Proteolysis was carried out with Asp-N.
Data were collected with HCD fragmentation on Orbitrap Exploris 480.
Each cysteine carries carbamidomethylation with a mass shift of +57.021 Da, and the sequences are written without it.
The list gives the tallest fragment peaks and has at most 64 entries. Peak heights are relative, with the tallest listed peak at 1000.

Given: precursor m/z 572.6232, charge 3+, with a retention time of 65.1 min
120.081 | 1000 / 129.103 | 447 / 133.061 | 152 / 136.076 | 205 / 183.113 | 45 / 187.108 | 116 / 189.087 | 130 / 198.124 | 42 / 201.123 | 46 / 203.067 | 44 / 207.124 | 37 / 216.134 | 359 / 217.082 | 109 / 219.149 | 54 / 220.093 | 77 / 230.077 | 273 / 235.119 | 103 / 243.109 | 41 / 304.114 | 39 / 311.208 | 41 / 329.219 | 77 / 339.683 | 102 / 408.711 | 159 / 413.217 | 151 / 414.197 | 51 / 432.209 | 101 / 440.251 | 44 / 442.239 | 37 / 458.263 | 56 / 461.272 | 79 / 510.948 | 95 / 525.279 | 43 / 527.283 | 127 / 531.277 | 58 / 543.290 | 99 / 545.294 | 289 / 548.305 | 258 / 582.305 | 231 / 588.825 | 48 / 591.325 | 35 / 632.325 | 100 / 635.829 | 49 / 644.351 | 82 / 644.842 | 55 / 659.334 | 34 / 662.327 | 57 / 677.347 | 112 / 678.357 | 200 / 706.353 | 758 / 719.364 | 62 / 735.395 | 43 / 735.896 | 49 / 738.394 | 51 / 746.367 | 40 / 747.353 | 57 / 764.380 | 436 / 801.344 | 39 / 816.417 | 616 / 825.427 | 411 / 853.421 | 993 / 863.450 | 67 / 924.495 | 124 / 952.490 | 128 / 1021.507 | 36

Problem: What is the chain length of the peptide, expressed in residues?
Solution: A total of 15 residues.

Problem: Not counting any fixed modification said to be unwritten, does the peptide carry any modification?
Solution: No, none to report.

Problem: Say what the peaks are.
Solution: 133.061 y1 +N, 220.093 y2 +S, 461.272 y4 +KI, 548.305 y5 +S, 677.347 y6 +E, 764.380 y7 +S, 863.450 y8 +V, 442.239 b4, 543.290 b5 +T, 706.353 b6 +Y, 853.421 b7 +F, 952.490 b8 +V, 203.067 y2-NH3, 531.277 y5-NH3, 659.334 y6-H2O, 746.367 y7-H2O, 747.353 y7-NH3, 525.279 b5-H2O, 1021.507 b9-H2O, 201.123 a2, 678.357 a6, 825.427 a7, 924.495 a8, 187.108 internal-VS, 189.087 internal-SE-CO, 198.124 internal-SK-H2O, 216.134 internal-SK, 217.082 internal-SE, 304.114 internal-SES, 311.208 internal-SKI-H2O, 329.219 internal-SKI, 432.209 internal-SESK, 458.263 internal-ESKI, 120.081 imm. F, 136.076 imm. Y

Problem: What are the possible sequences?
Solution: DLRGTYFVSESKISN
Assignment confidence: near certain, 99%
Lower-ranked matches: none

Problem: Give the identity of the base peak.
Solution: The ion imm. F gives the peak at m/z 120.081; it corresponds to the immonium ion of phenylalanine.